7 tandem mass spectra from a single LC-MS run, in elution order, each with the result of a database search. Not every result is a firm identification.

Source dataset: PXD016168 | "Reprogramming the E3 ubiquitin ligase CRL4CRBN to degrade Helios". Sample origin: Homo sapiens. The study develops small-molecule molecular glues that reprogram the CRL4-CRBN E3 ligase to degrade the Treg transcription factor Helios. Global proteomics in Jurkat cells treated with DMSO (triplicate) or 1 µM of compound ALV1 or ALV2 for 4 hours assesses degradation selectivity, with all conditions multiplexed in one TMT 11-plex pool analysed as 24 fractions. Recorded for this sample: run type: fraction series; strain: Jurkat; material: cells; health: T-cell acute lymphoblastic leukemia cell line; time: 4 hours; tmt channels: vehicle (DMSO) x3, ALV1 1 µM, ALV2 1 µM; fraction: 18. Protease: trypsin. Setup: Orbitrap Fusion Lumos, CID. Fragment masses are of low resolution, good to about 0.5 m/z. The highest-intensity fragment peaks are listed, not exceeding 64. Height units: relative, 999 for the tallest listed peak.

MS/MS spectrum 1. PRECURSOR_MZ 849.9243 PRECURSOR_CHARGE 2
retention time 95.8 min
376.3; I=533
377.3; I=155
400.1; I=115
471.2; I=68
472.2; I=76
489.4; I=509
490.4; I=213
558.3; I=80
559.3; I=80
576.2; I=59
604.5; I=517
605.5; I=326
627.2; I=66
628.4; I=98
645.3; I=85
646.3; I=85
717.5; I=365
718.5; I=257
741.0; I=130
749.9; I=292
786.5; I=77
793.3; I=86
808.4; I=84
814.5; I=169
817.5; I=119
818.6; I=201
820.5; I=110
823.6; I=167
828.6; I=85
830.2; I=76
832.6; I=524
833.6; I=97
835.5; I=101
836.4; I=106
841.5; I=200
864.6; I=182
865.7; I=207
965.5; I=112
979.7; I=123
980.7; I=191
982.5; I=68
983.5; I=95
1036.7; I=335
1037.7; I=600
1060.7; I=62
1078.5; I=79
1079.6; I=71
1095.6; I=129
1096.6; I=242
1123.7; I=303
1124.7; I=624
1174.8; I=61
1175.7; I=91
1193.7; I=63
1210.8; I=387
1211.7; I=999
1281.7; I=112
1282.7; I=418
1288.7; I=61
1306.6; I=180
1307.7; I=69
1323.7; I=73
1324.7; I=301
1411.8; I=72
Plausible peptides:
1. NSSEASSGDFLDLK[+229.1629]: secure
Formula: C69[13C]4H116N17[15N]O28
Error: +1.7 ppm
Explained intensity: 41%
Fragment annotation:
376.3; I=533 (y1)
377.3; I=155 (y1 M+1)
400.1; I=115 (n/a)
471.2; I=68 (b5-H2O)
472.2; I=76 (b5-NH3)
489.4; I=509 (y2)
490.4; I=213 (y2 M+1)
558.3; I=80 (b6-H2O)
559.3; I=80 (n/a)
576.2; I=59 (b6)
604.5; I=517 (y3)
605.5; I=326 (n/a)
627.2; I=66 (n/a)
628.4; I=98 (n/a)
645.3; I=85 (b7-H2O)
646.3; I=85 (b7-NH3)
717.5; I=365 (y4)
718.5; I=257 (n/a)
741.0; I=130 (n/a)
749.9; I=292 (n/a)
786.5; I=77 (n/a)
793.3; I=86 (y13++)
808.4; I=84 (n/a)
814.5; I=169 (n/a)
817.5; I=119 (b9-H2O)
818.6; I=201 (n/a)
820.5; I=110 (n/a)
823.6; I=167 (n/a)
828.6; I=85 (n/a)
830.2; I=76 (n/a)
832.6; I=524 (n/a)
833.6; I=97 (n/a)
835.5; I=101 (b9)
836.4; I=106 (n/a)
841.5; I=200 (n/a)
864.6; I=182 (y5)
865.7; I=207 (n/a)
965.5; I=112 (b10-NH3)
979.7; I=123 (y6)
980.7; I=191 (n/a)
982.5; I=68 (b10)
983.5; I=95 (n/a)
1036.7; I=335 (y7)
1037.7; I=600 (n/a)
1060.7; I=62 (n/a)
1078.5; I=79 (b11-NH3)
1079.6; I=71 (n/a)
1095.6; I=129 (b11)
1096.6; I=242 (n/a)
1123.7; I=303 (y8)
1124.7; I=624 (n/a)
1174.8; I=61 (n/a)
1175.7; I=91 (n/a)
1193.7; I=63 (n/a)
1210.8; I=387 (y9)
1211.7; I=999 (n/a)
1281.7; I=112 (y10)
1282.7; I=418 (n/a)
1288.7; I=61 (n/a)
1306.6; I=180 (b13-NH3)
1307.7; I=69 (b13-NH3 M+1)
1323.7; I=73 (b13)
1324.7; I=301 (n/a)
1411.8; I=72 (n/a)

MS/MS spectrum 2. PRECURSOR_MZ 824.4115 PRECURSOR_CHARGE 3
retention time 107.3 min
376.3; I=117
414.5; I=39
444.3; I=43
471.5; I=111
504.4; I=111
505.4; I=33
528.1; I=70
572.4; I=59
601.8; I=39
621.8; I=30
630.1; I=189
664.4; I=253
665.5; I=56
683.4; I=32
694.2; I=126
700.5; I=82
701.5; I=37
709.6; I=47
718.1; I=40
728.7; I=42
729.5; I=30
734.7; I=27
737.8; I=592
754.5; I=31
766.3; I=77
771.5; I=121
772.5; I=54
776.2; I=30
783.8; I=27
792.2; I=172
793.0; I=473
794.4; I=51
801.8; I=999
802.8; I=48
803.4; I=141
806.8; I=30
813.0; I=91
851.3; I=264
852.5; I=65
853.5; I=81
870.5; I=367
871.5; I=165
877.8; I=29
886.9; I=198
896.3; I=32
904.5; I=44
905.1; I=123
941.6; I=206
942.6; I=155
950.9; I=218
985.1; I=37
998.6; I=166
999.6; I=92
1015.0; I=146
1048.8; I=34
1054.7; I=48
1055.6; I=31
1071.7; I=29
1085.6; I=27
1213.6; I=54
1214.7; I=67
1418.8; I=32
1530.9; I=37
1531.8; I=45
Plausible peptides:
1. SDQLQQAVQSQGFINYC[+57.0215]QK[+229.1629]: secure
Formula: C103[13C]4H168N29[15N]O35S
Error: +0.5 ppm
Explained intensity: 73%
Fragment annotation:
376.3; I=117 (y1)
414.5; I=39 (n/a)
444.3; I=43 (b4)
471.5; I=111 (y5++)
504.4; I=111 (y2)
505.4; I=33 (y2 M+1)
528.1; I=70 (y6++)
572.4; I=59 (b5)
601.8; I=39 (n/a)
621.8; I=30 (n/a)
630.1; I=189 (y8++)
664.4; I=253 (y3)
665.5; I=56 (y3 M+1)
683.4; I=32 (b6-NH3)
694.2; I=126 (y9++)
700.5; I=82 (b6 or b13-H2O++)
701.5; I=37 (n/a)
709.6; I=47 (b13++)
718.1; I=40 (n/a)
728.7; I=42 (n/a)
729.5; I=30 (n/a)
734.7; I=27 (n/a)
737.8; I=592 (y10++)
754.5; I=31 (b7-NH3)
766.3; I=77 (n/a)
771.5; I=121 (b7)
772.5; I=54 (b7 M+1)
776.2; I=30 (n/a)
783.8; I=27 (n/a)
792.2; I=172 (n/a)
793.0; I=473 (n/a)
794.4; I=51 (n/a)
801.8; I=999 (y11++)
802.8; I=48 (n/a)
803.4; I=141 (n/a)
806.8; I=30 (n/a)
813.0; I=91 (n/a)
851.3; I=264 (y12++)
852.5; I=65 (n/a)
853.5; I=81 (b8-NH3)
870.5; I=367 (b8)
871.5; I=165 (b8 M+1)
877.8; I=29 (n/a)
886.9; I=198 (y13++)
896.3; I=32 (n/a)
904.5; I=44 (b16++)
905.1; I=123 (n/a)
941.6; I=206 (y5)
942.6; I=155 (y5 M+1)
950.9; I=218 (y14++)
985.1; I=37 (n/a)
998.6; I=166 (b9)
999.6; I=92 (b9 M+1)
1015.0; I=146 (n/a)
1048.8; I=34 (b18++)
1054.7; I=48 (y6)
1055.6; I=31 (y6 M+1)
1071.7; I=29 (n/a)
1085.6; I=27 (b10)
1213.6; I=54 (b11)
1214.7; I=67 (n/a)
1418.8; I=32 (n/a)
1530.9; I=37 (b14)
1531.8; I=45 (b14 M+1)

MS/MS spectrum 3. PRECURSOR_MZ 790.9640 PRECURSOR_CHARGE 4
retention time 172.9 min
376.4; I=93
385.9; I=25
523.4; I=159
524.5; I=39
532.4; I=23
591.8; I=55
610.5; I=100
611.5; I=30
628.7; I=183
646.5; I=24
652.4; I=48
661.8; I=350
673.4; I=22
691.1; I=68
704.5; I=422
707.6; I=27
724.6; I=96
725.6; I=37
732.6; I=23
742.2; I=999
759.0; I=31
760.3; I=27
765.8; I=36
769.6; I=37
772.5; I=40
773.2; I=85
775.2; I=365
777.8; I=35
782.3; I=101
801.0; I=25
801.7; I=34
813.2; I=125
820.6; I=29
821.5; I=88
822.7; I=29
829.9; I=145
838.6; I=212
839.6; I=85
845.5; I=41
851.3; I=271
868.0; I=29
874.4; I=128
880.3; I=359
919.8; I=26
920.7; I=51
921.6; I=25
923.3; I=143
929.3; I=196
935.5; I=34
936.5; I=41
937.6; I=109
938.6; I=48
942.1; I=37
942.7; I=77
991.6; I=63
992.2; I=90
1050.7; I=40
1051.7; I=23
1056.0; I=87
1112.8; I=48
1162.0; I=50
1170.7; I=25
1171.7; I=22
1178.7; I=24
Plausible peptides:
1. [+229.1629]-K[+229.1629]HPTVLFVYGGPQVQLVNNSFK[+229.1629] at M+1: secure
Formula: C140[13C]12H238N33[15N]3O36
Explained intensity: 72%
Fragment annotation:
376.4; I=93 (y1)
385.9; I=25 (n/a)
523.4; I=159 (y2)
524.5; I=39 (y2 M+1)
532.4; I=23 (n/a)
591.8; I=55 (n/a)
610.5; I=100 (y3)
611.5; I=30 (y3 M+1)
628.7; I=183 (b13+++)
646.5; I=24 (n/a)
652.4; I=48 (n/a)
661.8; I=350 (b14+++)
673.4; I=22 (n/a)
691.1; I=68 (n/a)
704.5; I=422 (b15+++)
707.6; I=27 (n/a)
724.6; I=96 (b2 or y4)
725.6; I=37 (n/a)
732.6; I=23 (n/a)
742.2; I=999 (b16+++)
759.0; I=31 (n/a)
760.3; I=27 (n/a)
765.8; I=36 (n/a)
769.6; I=37 (n/a)
772.5; I=40 (n/a)
773.2; I=85 (n/a)
775.2; I=365 (b17+++)
777.8; I=35 (n/a)
782.3; I=101 (n/a)
801.0; I=25 (n/a)
801.7; I=34 (n/a)
813.2; I=125 (b18+++)
820.6; I=29 (n/a)
821.5; I=88 (b3 or y5-NH3)
822.7; I=29 (n/a)
829.9; I=145 (b11++)
838.6; I=212 (y5)
839.6; I=85 (y5 M+1)
845.5; I=41 (n/a)
851.3; I=271 (b19+++)
868.0; I=29 (n/a)
874.4; I=128 (n/a)
880.3; I=359 (b20+++)
919.8; I=26 (n/a)
920.7; I=51 (n/a)
921.6; I=25 (n/a)
923.3; I=143 (n/a)
929.3; I=196 (b21+++)
935.5; I=34 (n/a)
936.5; I=41 (n/a)
937.6; I=109 (y6)
938.6; I=48 (y6 M+1)
942.1; I=37 (n/a)
942.7; I=77 (n/a)
991.6; I=63 (n/a)
992.2; I=90 (n/a)
1050.7; I=40 (y7)
1051.7; I=23 (y7 M+1)
1056.0; I=87 (b15++)
1112.8; I=48 (n/a)
1162.0; I=50 (n/a)
1170.7; I=25 (n/a)
1171.7; I=22 (n/a)
1178.7; I=24 (y8)

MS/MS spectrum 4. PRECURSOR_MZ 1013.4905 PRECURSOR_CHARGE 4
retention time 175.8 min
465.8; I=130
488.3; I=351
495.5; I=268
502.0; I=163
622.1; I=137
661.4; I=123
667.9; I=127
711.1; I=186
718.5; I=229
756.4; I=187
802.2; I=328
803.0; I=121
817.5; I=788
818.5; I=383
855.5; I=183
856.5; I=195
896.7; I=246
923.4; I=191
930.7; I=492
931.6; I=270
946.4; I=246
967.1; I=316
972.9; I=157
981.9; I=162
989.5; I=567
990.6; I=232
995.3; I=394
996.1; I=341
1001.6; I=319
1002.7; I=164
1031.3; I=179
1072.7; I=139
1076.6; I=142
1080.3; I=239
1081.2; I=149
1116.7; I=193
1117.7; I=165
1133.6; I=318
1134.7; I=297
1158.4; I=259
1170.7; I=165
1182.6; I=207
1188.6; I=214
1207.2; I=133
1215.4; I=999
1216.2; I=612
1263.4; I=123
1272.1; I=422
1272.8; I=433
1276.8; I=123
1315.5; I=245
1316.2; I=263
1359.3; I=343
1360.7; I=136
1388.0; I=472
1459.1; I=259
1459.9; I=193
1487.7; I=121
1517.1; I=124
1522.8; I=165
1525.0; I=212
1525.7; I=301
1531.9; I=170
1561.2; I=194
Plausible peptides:
1. [+229.1629]-SAC[+57.0215]LGVLADC[+57.0215]GSSIN[+0.9840]GVAVGAADNSINLGSPEQM[+15.9949]PSER at M+1: favoured
2. [+229.1629]-SAC[+57.0215]LGVLADC[+57.0215]GSSINGVAVGAADNSINLGSPEQM[+15.9949]PSER at M+2: outside chance
3. [+229.1629]-SAC[+57.0215]LGVLADC[+57.0215]GSSINGVAVGAADN[+0.9840]SINLGSPEQM[+15.9949]PSER at M+1: outside chance
Deamidation and a 13C precursor both add about 1 Da.
Fragment annotation (best match):
465.8; I=130 (n/a)
488.3; I=351 (y4)
495.5; I=268 (y8++)
502.0; I=163 (n/a)
622.1; I=137 (n/a)
661.4; I=123 (b4)
667.9; I=127 (n/a)
711.1; I=186 (n/a)
718.5; I=229 (b5)
756.4; I=187 (n/a)
802.2; I=328 (n/a)
803.0; I=121 (n/a)
817.5; I=788 (b6)
818.5; I=383 (b6 M+1)
855.5; I=183 (n/a)
856.5; I=195 (n/a)
896.7; I=246 (n/a)
923.4; I=191 (n/a)
930.7; I=492 (b7)
931.6; I=270 (b7 M+1)
946.4; I=246 (n/a)
967.1; I=316 (n/a)
972.9; I=157 (n/a)
981.9; I=162 (n/a)
989.5; I=567 (y8)
990.6; I=232 (y8 M+1)
995.3; I=394 (y19++)
996.1; I=341 (n/a)
1001.6; I=319 (b8)
1002.7; I=164 (b8 M+1)
1031.3; I=179 (n/a)
1072.7; I=139 (n/a)
1076.6; I=142 (y9)
1080.3; I=239 (y21++)
1081.2; I=149 (n/a)
1116.7; I=193 (b9)
1117.7; I=165 (b9 M+1)
1133.6; I=318 (y10)
1134.7; I=297 (n/a)
1158.4; I=259 (y23++)
1170.7; I=165 (n/a)
1182.6; I=207 (n/a)
1188.6; I=214 (b23++)
1207.2; I=133 (n/a)
1215.4; I=999 (y24++)
1216.2; I=612 (n/a)
1263.4; I=123 (n/a)
1272.1; I=422 (y25++)
1272.8; I=433 (n/a)
1276.8; I=123 (b10)
1315.5; I=245 (n/a)
1316.2; I=263 (n/a)
1359.3; I=343 (y27++)
1360.7; I=136 (y12)
1388.0; I=472 (y28++)
1459.1; I=259 (n/a)
1459.9; I=193 (n/a)
1487.7; I=121 (b29++)
1517.1; I=124 (n/a)
1522.8; I=165 (n/a)
1525.0; I=212 (n/a)
1525.7; I=301 (n/a)
1531.9; I=170 (n/a)
1561.2; I=194 (y31++)

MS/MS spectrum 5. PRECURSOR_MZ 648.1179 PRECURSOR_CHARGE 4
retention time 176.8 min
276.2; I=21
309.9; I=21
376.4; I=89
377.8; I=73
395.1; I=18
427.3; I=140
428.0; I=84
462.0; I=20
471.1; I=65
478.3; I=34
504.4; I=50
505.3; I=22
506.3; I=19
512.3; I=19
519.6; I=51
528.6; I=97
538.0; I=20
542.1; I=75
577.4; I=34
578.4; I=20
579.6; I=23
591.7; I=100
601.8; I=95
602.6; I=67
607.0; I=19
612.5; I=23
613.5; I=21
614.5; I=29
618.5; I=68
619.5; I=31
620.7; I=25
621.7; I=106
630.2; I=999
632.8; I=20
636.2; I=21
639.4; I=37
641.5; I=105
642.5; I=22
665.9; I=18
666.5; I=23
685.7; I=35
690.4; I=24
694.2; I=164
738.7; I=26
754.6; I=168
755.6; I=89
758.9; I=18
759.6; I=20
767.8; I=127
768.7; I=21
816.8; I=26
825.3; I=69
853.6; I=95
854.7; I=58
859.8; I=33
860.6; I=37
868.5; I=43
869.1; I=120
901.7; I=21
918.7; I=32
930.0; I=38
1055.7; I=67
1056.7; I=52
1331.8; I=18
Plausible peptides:
1. [+229.1629]-QLGIIVSDFQPSSQAGLNQK[+229.1629] at M+1: probable
Formula: C109[13C]8H192N28[15N]2O35
Explained intensity: 58%
Fragment annotation:
276.2; I=21 (n/a)
309.9; I=21 (y3++)
376.4; I=89 (y1)
377.8; I=73 (n/a)
395.1; I=18 (n/a)
427.3; I=140 (b6++)
428.0; I=84 (n/a)
462.0; I=20 (n/a)
471.1; I=65 (n/a)
478.3; I=34 (n/a)
504.4; I=50 (y2)
505.3; I=22 (y2 M+1)
506.3; I=19 (n/a)
512.3; I=19 (n/a)
519.6; I=51 (n/a)
528.6; I=97 (b8++)
538.0; I=20 (n/a)
542.1; I=75 (n/a)
577.4; I=34 (n/a)
578.4; I=20 (n/a)
579.6; I=23 (n/a)
591.7; I=100 (n/a)
601.8; I=95 (n/a)
602.6; I=67 (n/a)
607.0; I=19 (n/a)
612.5; I=23 (n/a)
613.5; I=21 (n/a)
614.5; I=29 (n/a)
618.5; I=68 (y3)
619.5; I=31 (y3 M+1)
620.7; I=25 (n/a)
621.7; I=106 (n/a)
630.2; I=999 (y10++)
632.8; I=20 (n/a)
636.2; I=21 (n/a)
639.4; I=37 (n/a)
641.5; I=105 (b4)
642.5; I=22 (b4 M+1)
665.9; I=18 (n/a)
666.5; I=23 (n/a)
685.7; I=35 (n/a)
690.4; I=24 (n/a)
694.2; I=164 (y11++)
738.7; I=26 (n/a)
754.6; I=168 (b5)
755.6; I=89 (b5 M+1)
758.9; I=18 (n/a)
759.6; I=20 (n/a)
767.8; I=127 (y12++)
768.7; I=21 (n/a)
816.8; I=26 (n/a)
825.3; I=69 (n/a)
853.6; I=95 (b6)
854.7; I=58 (b6 M+1)
859.8; I=33 (n/a)
860.6; I=37 (n/a)
868.5; I=43 (y14++)
869.1; I=120 (n/a)
901.7; I=21 (n/a)
918.7; I=32 (n/a)
930.0; I=38 (n/a)
1055.7; I=67 (b8)
1056.7; I=52 (n/a)
1331.8; I=18 (n/a)

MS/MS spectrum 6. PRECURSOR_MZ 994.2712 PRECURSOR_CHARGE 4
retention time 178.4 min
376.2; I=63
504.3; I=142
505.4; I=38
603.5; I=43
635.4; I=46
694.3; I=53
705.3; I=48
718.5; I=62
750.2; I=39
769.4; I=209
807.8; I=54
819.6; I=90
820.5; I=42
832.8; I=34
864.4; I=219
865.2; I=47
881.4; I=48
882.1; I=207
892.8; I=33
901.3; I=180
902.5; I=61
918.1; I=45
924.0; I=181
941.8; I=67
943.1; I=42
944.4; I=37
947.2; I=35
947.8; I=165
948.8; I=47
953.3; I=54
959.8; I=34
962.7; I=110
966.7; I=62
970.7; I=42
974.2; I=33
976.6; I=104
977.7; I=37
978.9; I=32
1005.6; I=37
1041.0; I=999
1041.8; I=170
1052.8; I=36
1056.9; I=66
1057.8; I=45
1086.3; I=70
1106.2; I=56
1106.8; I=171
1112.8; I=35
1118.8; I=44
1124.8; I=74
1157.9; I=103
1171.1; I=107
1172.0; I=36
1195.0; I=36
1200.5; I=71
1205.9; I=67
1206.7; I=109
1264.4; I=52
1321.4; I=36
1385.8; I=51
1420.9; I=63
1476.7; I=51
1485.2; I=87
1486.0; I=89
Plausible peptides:
1. [+229.1629]-LK[+229.1629]PGDWSQQDIGTN[+0.9840]LVEADNQAEWTDVQK[+229.1629]: outside chance
2. [+229.1629]-LK[+229.1629]PGDWSQQDIGTNLVEADNQAEWTDVQK[+229.1629] at M+1: outside chance
3. [+229.1629]-LK[+229.1629]PGDWSQ[+0.9840]QDIGTNLVEADNQAEWTDVQK[+229.1629]: outside chance
4. [+229.1629]-LK[+229.1629]PGDWSQQ[+0.9840]DIGTNLVEADNQAEWTDVQK[+229.1629]: outside chance
Deamidation and a 13C precursor both add about 1 Da.
Fragment annotation (best match):
376.2; I=63 (y1)
504.3; I=142 (y2)
505.4; I=38 (y2 M+1)
603.5; I=43 (n/a)
635.4; I=46 (n/a)
694.3; I=53 (n/a)
705.3; I=48 (n/a)
718.5; I=62 (y4)
750.2; I=39 (b9++)
769.4; I=209 (n/a)
807.8; I=54 (n/a)
819.6; I=90 (y5)
820.5; I=42 (y5 M+1)
832.8; I=34 (n/a)
864.4; I=219 (b11++)
865.2; I=47 (n/a)
881.4; I=48 (n/a)
882.1; I=207 (y13++)
892.8; I=33 (n/a)
901.3; I=180 (n/a)
902.5; I=61 (n/a)
918.1; I=45 (n/a)
924.0; I=181 (n/a)
941.8; I=67 (n/a)
943.1; I=42 (b13++)
944.4; I=37 (n/a)
947.2; I=35 (n/a)
947.8; I=165 (n/a)
948.8; I=47 (n/a)
953.3; I=54 (n/a)
959.8; I=34 (n/a)
962.7; I=110 (n/a)
966.7; I=62 (n/a)
970.7; I=42 (n/a)
974.2; I=33 (n/a)
976.6; I=104 (n/a)
977.7; I=37 (n/a)
978.9; I=32 (n/a)
1005.6; I=37 (y6)
1041.0; I=999 (n/a)
1041.8; I=170 (n/a)
1052.8; I=36 (n/a)
1056.9; I=66 (n/a)
1057.8; I=45 (n/a)
1086.3; I=70 (n/a)
1106.2; I=56 (n/a)
1106.8; I=171 (b16++)
1112.8; I=35 (n/a)
1118.8; I=44 (n/a)
1124.8; I=74 (y18++)
1157.9; I=103 (n/a)
1171.1; I=107 (b17++)
1172.0; I=36 (n/a)
1195.0; I=36 (n/a)
1200.5; I=71 (n/a)
1205.9; I=67 (n/a)
1206.7; I=109 (b18++)
1264.4; I=52 (b19++)
1321.4; I=36 (b20++)
1385.8; I=51 (n/a)
1420.9; I=63 (b22++)
1476.7; I=51 (n/a)
1485.2; I=87 (b23++)
1486.0; I=89 (n/a)

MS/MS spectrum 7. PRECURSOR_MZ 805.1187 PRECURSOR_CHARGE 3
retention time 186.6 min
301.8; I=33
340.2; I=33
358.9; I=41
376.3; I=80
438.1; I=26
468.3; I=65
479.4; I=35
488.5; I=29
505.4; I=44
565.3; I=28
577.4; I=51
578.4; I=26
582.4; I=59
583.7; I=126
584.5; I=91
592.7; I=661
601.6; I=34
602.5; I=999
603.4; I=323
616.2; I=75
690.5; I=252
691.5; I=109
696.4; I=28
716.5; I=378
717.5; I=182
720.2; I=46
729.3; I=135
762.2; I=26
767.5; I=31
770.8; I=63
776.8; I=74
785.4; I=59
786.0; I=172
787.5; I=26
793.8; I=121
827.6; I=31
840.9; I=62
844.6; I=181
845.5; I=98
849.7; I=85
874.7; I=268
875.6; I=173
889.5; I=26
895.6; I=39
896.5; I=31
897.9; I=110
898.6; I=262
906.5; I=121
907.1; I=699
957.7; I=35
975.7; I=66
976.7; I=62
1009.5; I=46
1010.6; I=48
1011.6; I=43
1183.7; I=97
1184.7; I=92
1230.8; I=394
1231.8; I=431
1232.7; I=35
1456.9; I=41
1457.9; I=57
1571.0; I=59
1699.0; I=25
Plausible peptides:
1. [+229.1629]-ALYLIATN[-17.0265]GTPELQNPEK[+229.1629]: favoured
Fragment annotation:
301.8; I=33 (y3++)
340.2; I=33 (n/a)
358.9; I=41 (y4++)
376.3; I=80 (y1)
438.1; I=26 (n/a)
468.3; I=65 (n/a)
479.4; I=35 (y6++)
488.5; I=29 (n/a)
505.4; I=44 (y2)
565.3; I=28 (n/a)
577.4; I=51 (b3)
578.4; I=26 (b3 M+1)
582.4; I=59 (n/a)
583.7; I=126 (n/a)
584.5; I=91 (n/a)
592.7; I=661 (y8++)
601.6; I=34 (n/a)
602.5; I=999 (y3)
603.4; I=323 (y3 M+1)
616.2; I=75 (b10++)
690.5; I=252 (b4)
691.5; I=109 (b4 M+1)
696.4; I=28 (n/a)
716.5; I=378 (y4)
717.5; I=182 (y4 M+1)
720.2; I=46 (n/a)
729.3; I=135 (b12++)
762.2; I=26 (n/a)
767.5; I=31 (n/a)
770.8; I=63 (n/a)
776.8; I=74 (n/a)
785.4; I=59 (n/a)
786.0; I=172 (n/a)
787.5; I=26 (n/a)
793.8; I=121 (n/a)
827.6; I=31 (y5-NH3)
840.9; I=62 (n/a)
844.6; I=181 (y5)
845.5; I=98 (y5 M+1)
849.7; I=85 (b14++)
874.7; I=268 (b6)
875.6; I=173 (b6 M+1)
889.5; I=26 (n/a)
895.6; I=39 (n/a)
896.5; I=31 (n/a)
897.9; I=110 (n/a)
898.6; I=262 (n/a)
906.5; I=121 (b15++)
907.1; I=699 (n/a)
957.7; I=35 (n/a)
975.7; I=66 (b7)
976.7; I=62 (n/a)
1009.5; I=46 (n/a)
1010.6; I=48 (b17-H2O++)
1011.6; I=43 (n/a)
1183.7; I=97 (y8)
1184.7; I=92 (n/a)
1230.8; I=394 (b10)
1231.8; I=431 (n/a)
1232.7; I=35 (n/a)
1456.9; I=41 (b12)
1457.9; I=57 (n/a)
1571.0; I=59 (n/a)
1699.0; I=25 (n/a)